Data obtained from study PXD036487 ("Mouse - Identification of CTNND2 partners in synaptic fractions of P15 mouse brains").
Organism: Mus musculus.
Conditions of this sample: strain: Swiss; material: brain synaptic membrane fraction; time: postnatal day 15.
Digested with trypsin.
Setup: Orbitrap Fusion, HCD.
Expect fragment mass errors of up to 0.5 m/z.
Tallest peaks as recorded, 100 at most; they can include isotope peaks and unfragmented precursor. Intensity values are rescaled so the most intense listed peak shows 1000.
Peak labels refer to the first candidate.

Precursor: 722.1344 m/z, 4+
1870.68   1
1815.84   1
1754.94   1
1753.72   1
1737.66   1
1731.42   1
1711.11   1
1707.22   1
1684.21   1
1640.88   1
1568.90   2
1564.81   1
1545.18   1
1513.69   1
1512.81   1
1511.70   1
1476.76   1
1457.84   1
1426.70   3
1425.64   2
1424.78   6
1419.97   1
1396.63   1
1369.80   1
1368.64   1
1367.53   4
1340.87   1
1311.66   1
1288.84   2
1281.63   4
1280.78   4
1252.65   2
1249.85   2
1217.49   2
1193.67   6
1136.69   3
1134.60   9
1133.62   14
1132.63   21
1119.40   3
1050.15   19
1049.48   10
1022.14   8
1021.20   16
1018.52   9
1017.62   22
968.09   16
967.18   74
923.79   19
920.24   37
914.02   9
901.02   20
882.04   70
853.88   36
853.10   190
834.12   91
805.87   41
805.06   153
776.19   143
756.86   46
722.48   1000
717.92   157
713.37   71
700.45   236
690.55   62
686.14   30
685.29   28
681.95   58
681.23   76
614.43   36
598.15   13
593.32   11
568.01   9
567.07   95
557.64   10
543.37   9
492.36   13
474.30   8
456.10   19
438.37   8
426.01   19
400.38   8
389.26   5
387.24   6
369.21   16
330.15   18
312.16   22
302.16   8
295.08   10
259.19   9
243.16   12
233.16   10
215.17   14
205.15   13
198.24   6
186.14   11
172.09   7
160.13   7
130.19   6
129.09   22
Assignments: {"400.38": "y3 +PRK", "614.43": "y5 +TL", "713.37": "y6 +V", "426.01": "y7^2+ +H", "1132.63": "y10 +PGQ", "567.07": "y10^2+", "923.79": "y17^2+", "1021.20": "y19^2+ +PP", "681.23": "y19^3+", "1049.48": "y20^2+ +G", "700.45": "y20^3+", "805.06": "y24^3+", "834.12": "y25^3+ +S", "853.10": "y26^3+ +G", "882.04": "y27^3+ +S", "901.02": "y28^3+ +G", "920.24": "y29^3+ +G", "129.09": "b2 +AG", "186.14": "b3 +G", "243.16": "b4 +G", "330.15": "b5 +S", "387.24": "b6 +G", "474.30": "b7 +S", "1252.65": "b16", "1017.62": "y9-H2O", "312.16": "b5-H2O", "369.21": "b6-H2O", "456.10": "b7-H2O", "543.37": "b8-H2O", "215.17": "a4", "302.16": "a5", "776.19": "y23^3+ or b19-H2O^2+", "717.92": "prec-H2O^4+", "1018.52": "y9-H2O M+1", "1133.62": "y10 M+1"}
ID: AGGGSGSSGGLGPPGRPYGAIPGQHVTLPRK, confident, 99%
Chemical formula: C125H201N41O38; Theoretical neutral mass: 2884.5056 Da; Error: +1.0 ppm; Bonds covered: 15 of 30; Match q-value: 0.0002